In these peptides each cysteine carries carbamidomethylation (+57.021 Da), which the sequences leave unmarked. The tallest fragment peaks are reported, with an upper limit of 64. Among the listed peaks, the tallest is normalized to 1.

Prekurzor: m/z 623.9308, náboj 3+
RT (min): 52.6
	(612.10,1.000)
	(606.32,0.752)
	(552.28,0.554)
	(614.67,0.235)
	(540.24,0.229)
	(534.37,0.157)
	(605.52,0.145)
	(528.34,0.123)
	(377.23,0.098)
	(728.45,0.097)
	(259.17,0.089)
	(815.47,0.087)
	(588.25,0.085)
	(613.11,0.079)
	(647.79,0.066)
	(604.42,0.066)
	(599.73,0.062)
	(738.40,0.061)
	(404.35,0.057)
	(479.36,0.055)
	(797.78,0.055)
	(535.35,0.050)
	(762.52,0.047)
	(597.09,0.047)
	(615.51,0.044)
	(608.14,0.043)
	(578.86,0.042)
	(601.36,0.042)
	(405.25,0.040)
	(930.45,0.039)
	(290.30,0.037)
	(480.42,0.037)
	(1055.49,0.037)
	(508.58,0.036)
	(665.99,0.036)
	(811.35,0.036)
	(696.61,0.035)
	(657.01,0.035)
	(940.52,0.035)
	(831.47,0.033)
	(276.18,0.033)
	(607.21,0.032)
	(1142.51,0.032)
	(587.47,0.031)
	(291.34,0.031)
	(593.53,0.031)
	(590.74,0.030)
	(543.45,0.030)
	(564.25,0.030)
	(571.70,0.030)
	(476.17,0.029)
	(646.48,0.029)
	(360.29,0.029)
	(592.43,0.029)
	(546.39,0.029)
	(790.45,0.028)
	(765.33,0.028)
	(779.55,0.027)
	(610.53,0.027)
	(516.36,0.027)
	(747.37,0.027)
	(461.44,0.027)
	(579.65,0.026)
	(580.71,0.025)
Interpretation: FKEGSFDEDSTSYSDR [high, 99%]
Modifications: none
Explained intensity: 18%
Cleavages seen: 8 of 15
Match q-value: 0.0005
Organism: Saccharomyces cerevisiae
Order taken from the database: F1-K2, E3-D7, T11-S12, D15-R16
Assigned peaks: 540.24 = y4+; 528.34 = b9++; 377.23 = y3+; 728.45 = y6+; 259.17 = b2-NH3+; 815.47 = y7+; 930.45 = y8+; 290.30 = y2+; 1055.49 = b9+; 665.99 = b12++; 811.35 = b7+; 940.52 = b8+; 276.18 = b2+; 1142.51 = b10+; 747.37 = b13++

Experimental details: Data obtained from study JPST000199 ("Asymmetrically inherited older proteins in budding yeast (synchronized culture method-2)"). Biological source: Saccharomyces cerevisiae. Conditions of this sample: run type: fraction series; material: mother cells; time: one synchronized cell cycle from virgin G1 cells; fraction: 2. Digestion: trypsin. Instrument of acquisition: LTQ Orbitrap. The fragment scans are low resolution (about ±0.5 m/z).